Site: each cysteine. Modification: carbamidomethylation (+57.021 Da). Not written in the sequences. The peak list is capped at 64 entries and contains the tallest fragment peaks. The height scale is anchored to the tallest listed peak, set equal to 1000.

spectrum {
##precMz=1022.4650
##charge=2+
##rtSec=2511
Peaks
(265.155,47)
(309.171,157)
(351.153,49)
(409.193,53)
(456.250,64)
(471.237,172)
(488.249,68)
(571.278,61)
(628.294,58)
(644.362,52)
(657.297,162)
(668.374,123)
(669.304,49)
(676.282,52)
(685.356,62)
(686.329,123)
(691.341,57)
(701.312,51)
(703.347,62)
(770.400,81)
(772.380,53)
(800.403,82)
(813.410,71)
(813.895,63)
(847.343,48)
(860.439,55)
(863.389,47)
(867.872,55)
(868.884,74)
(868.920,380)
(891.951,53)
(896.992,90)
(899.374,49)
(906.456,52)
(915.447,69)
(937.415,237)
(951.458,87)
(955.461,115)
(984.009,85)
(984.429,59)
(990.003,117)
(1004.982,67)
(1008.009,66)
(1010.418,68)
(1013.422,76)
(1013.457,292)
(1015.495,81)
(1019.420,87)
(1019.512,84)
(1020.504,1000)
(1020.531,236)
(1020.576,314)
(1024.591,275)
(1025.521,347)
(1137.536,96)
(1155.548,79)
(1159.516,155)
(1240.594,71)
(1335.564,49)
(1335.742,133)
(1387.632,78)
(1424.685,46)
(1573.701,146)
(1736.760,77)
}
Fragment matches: {"686.329": "y5", "1159.516": "y9", "1387.632": "y11", "1573.701": "y13", "1736.760": "y14", "868.884": "y14++", "937.415": "y15++", "471.237": "b4", "657.297": "b6", "669.304": "y5-NH3", "1013.457": "prec-H2O++"}
Best hit: VAHYGELDAECINAYYR
Confidence: 90%
PTMs: only the fixed ones; Molecular formula: C90H130N24O29S; Calculated mass: 2042.9156 Da; Order not fixed by the main ion series: V1-A2, G5-E6, L7-D8, A9-I12, N13-R17

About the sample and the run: The sample comes from Arabidopsis thaliana. Recorded for this sample: extract: IgG bead affinity purification, in-gel tryptic digest. Digested with trypsin. The mass spectrometer used for acquisition was maXis.